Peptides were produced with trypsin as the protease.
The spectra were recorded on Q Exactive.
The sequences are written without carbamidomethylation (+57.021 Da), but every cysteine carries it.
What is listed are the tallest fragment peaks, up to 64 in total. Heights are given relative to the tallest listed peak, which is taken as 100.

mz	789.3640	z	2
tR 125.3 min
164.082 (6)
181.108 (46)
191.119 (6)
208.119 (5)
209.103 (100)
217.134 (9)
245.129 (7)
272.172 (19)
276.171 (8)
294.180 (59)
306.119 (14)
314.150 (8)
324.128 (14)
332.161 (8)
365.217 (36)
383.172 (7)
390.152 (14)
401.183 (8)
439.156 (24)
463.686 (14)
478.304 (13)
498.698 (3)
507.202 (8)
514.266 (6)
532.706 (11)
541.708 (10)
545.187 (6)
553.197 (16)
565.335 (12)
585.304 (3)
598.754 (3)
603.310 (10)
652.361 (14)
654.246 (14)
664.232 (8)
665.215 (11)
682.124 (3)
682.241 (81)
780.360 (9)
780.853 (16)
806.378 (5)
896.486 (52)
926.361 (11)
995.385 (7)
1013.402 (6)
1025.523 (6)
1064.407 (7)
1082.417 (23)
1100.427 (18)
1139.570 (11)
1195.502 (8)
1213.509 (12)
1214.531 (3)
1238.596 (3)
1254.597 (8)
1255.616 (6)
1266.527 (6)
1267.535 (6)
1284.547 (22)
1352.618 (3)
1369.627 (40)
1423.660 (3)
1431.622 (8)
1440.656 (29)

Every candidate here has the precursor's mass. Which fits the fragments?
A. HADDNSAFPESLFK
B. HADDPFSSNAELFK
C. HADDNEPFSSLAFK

The answer is C.

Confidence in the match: 0.99
Fragment assignments:
y2 294.180
y3 365.217
y4 478.304
y5 565.335
y6 652.361
y8 896.486
y9 1025.523
y10 1139.570
y11 1254.597
y12 1369.627
y13 1440.656
b2 209.103
b3 324.128
b4 439.156
b5 553.197
b6 682.241
b7^2+ 390.152
b8 926.361
b8^2+ 463.686
b9 1013.402
b9^2+ 507.202
b10 1100.427
b11 1213.509
b12 1284.547
b13 1431.622
y2-H2O 276.171
b3-H2O 306.119
b6-H2O 664.232
b6-NH3 665.215
b9-H2O 995.385
b10-H2O 1082.417
b10-H2O^2+ 541.708
b11-H2O 1195.502
b12-H2O 1266.527
b12-NH3 1267.535
a2 181.108
a6 654.246
prec-H2O^2+ 780.360
prec-NH3^2+ 780.853
int(PF-CO) 217.134
int(PF) 245.129
int(PFS-H2O) 314.150
int(PFS) 332.161
int(PFSSLA) 603.310